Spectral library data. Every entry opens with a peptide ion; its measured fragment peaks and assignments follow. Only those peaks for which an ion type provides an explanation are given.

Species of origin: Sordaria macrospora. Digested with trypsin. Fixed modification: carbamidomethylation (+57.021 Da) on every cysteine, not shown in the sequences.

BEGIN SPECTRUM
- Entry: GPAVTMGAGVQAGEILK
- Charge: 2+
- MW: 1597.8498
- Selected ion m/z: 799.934
#m/z;Rel. Int.;ion
127.0867;14;a2
129.1023;6;y1-H2O
130.0865;5;y1-NH3
147.1126;12;y1
155.0813;39;b2
169.0973;11;int. PA
198.1236;4;a3
226.1184;100;b3
228.1337;18;int. VQ
260.1959;7;y2
297.1913;84;a4
325.1871;21;b4
373.2809;4;y3
398.2381;9;a5
426.2330;7;b5
539.2649;13;b6-H2O
557.2747;4;b6
559.3452;22;y5
630.3796;21;y6
741.4102;10;y7-NH3
758.4365;15;y7
791.4181;13;p-NH3++
841.4351;4;b10
914.5240;19;y9
985.5634;16;y10
1042.5869;77;y11
1173.6422;28;y12
1274.6807;38;y13
END SPECTRUM
Chance of being right: 99%